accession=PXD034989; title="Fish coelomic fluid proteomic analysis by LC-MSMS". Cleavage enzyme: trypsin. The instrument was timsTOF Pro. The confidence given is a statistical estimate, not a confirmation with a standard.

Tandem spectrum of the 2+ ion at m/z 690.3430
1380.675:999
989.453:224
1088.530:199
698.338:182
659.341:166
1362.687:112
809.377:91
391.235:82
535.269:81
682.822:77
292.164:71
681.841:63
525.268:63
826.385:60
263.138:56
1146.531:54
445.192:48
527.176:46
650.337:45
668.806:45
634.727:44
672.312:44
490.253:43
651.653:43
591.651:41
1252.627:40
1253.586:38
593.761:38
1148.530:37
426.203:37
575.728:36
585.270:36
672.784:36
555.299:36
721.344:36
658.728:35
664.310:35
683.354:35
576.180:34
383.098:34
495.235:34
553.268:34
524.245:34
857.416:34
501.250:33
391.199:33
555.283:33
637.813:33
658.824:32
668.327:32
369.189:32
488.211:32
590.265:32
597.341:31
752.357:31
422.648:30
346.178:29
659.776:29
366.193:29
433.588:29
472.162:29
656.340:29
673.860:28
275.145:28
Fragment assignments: y8 = 989.453, y9 = 1088.530, y6 = 698.338, y7-NH3 = 809.377, b3 = 391.235, y5 = 535.269, b2 = 292.164, p-NH3 2+ = 681.841, y7 = 826.385, b9 = 1146.531, YVY internal = 426.203, y8 2+ = 495.235, VYQ internal = 391.199
Rank 1: KYVYQYTAESK
Match confidence: 99%
Also possible: none found
Formula: C64H94N14O20 | Calculated monoisotopic mass: 1378.6769 Da | Cleavages seen: 6 of 10 | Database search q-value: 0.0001 | Source protein: Apolipoprotein B-100-like (apoba, A0A8C2EHD3) | Measured neutral mass: 1378.671 Da | Order not fixed by the main ion series: K1-Y2, T7-E9, S10-K11